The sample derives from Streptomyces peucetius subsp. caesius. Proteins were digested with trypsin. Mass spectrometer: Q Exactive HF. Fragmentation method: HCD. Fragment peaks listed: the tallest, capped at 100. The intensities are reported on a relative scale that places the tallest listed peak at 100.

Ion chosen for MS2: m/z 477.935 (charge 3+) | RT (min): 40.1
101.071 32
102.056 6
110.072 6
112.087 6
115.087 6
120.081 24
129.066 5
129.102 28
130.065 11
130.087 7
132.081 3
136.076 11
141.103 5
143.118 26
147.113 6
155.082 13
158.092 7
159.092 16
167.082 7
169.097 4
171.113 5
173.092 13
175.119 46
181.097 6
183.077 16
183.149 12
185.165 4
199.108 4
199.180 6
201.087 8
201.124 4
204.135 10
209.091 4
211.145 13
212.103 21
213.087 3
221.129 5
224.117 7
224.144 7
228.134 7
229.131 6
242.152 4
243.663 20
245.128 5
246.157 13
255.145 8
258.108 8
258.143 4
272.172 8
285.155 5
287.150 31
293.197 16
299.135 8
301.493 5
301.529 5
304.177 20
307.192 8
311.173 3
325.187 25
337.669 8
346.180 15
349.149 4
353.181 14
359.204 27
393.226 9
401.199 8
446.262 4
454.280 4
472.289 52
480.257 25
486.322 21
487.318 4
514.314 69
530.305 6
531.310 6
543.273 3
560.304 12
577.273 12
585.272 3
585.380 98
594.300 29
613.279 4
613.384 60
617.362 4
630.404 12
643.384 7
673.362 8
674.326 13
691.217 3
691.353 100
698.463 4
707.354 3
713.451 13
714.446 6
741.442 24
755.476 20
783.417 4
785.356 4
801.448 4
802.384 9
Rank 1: FRPLVQPNSFAR (confident, 99%)
Chemical formula: C66H102N20O16 | Monoisotopic mass: 1430.7783 Da | Share of listed intensity explained: 46% | Backbone bonds with an ion: 9 of 11 | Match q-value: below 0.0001 | Neutral mass: 1430.783 Da
Identified fragments:
* 691.353 = y6
* 514.314 = b4
* 613.384 = b5
* 175.119 = y1
* 101.071 = immonium Q
* 287.150 = b2-NH3
* 594.300 = y5
* 325.187 = int VQP
* 480.257 = y4
* 120.081 = immonium F
* 741.442 = b6
* 486.322 = a4
* 304.177 = b2
* 346.180 = y6^2+
* 246.157 = y2
* 674.326 = y6-NH3
* 713.451 = a6
* 577.273 = y5-NH3
* 802.384 = y7-NH3
* 393.226 = y3
* 307.192 = b5^2+
* 299.135 = int PNS
* 337.669 = y6-NH3^2+
* 158.092 = y1-NH3
* 229.131 = y2-NH3
* 112.087 = immonium R-NH3
* 349.149 = int NSF